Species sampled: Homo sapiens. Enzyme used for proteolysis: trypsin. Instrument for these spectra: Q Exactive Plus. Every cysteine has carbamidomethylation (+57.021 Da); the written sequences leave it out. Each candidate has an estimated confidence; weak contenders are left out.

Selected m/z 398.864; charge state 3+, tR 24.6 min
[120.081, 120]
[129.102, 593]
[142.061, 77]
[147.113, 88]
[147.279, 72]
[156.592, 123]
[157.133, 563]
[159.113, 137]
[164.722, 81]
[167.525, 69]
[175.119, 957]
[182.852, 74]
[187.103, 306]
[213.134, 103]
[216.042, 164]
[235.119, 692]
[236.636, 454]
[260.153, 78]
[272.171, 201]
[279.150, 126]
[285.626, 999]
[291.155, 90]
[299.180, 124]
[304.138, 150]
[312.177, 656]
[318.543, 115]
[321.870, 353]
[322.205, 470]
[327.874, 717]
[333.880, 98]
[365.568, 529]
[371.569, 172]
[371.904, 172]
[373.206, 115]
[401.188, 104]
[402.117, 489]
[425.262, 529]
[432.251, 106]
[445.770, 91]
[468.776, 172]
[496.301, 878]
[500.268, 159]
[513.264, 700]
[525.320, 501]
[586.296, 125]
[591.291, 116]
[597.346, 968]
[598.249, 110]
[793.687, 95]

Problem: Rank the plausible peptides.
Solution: Y(+79.97)RVAEALHR 0.90

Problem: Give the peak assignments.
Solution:
| m/z | ion |
|---|---|
| 156.592 | y2²⁺ |
| 175.119 | y1 |
| 213.134 | y3²⁺ |
| 216.042 | a1 |
| 285.626 | b4²⁺ |
| 312.177 | y2 |
| 425.262 | y3 |
| 496.301 | y4 |

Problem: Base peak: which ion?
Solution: mz=285.626; ion=b4²⁺; description=the first 4 residues (YRVA), charge 2+

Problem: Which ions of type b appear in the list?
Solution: b4.